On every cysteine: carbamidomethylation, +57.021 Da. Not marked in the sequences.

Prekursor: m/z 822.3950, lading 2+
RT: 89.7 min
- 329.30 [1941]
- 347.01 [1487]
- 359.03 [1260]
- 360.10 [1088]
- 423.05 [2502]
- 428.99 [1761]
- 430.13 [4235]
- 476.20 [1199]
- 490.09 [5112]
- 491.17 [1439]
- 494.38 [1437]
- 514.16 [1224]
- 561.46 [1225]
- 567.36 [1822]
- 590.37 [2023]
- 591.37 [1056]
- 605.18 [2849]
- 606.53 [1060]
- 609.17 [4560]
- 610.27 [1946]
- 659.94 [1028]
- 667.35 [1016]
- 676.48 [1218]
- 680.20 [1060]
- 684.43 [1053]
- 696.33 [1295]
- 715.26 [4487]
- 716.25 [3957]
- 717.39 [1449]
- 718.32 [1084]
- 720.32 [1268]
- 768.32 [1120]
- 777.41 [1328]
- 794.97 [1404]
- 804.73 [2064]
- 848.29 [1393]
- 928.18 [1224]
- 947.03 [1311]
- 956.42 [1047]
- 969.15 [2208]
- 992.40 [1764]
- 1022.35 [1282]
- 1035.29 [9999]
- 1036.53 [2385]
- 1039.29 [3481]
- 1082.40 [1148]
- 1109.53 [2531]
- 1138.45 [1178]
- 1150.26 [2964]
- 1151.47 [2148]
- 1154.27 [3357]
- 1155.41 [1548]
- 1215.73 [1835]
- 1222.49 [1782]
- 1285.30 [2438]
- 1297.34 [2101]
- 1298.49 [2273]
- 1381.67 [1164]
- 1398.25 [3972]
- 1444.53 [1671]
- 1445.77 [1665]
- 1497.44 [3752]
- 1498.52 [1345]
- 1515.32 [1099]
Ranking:
* KAFFDSNNDDMLVK (99%)
PTMs: none; Calculated monoisotopic mass: 1642.7661 Da; Intensity explained: 42%; Bond coverage: 9 of 13; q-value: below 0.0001; Protein match: Putative glycosyltransferase WbbK (wbbK, P37751); Protein's organism: Escherichia coli; Measured neutral mass: 1642.775 Da
Labelled peaks:
- b3, 347.01
- y3, 359.03
- y4, 490.09
- y4 iso1, 491.17
- y5, 605.18
- b5, 609.17
- b5 iso1, 610.27
- y9, 1035.29
- b9, 1039.29
- y10, 1150.26
- b10, 1154.27
- b10 iso1, 1155.41
- b11, 1285.30
- y11, 1297.34
- b12, 1398.25
- y12, 1444.53
- b13, 1497.44
- b13 iso1, 1498.52

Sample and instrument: The sample was prepared from Escherichia coli. Conditions of this sample: material: cells. Proteins were cut into peptides with trypsin. Fragmentation by CID; spectra measured on LTQ Orbitrap Elite. Fragment masses are of low resolution, good to about 0.5 m/z.